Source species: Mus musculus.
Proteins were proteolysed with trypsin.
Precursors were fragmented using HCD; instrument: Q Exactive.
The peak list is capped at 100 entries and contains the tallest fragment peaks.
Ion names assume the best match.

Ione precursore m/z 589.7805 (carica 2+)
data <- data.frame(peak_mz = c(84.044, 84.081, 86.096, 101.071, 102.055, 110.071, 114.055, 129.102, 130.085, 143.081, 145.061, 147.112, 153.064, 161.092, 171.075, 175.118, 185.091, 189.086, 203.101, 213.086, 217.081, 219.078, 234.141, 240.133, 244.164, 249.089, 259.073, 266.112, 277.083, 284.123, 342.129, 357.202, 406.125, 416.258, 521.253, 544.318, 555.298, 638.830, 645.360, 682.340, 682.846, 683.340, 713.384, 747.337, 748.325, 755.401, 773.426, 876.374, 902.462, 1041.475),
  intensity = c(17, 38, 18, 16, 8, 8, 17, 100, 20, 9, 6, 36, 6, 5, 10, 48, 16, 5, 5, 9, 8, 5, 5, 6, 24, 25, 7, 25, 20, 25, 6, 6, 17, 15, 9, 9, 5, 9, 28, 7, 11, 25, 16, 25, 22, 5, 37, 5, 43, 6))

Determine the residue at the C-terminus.
R (arginine).

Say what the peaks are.
175.12 -> y1 +R, 416.26 -> y3 +QI, 544.32 -> y4 +Q, 645.36 -> y5 +T, 773.43 -> y6 +Q, 902.46 -> y7 +E, 277.08 -> b2 +M(+15.99)E, 406.13 -> b3 +E, 755.40 -> y6-H2O, 213.09 -> b2-CH4SO, 259.07 -> b2-H2O, 342.13 -> b3-CH4SO, 249.09 -> a2, 84.04 -> E-H2O immonium, 86.10 -> L/I immonium, 101.07 -> Q immonium, 102.06 -> E immonium

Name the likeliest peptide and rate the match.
{"M(+15.99)EEQTQQIR": "fairly high"}

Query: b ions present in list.
b2 and b3.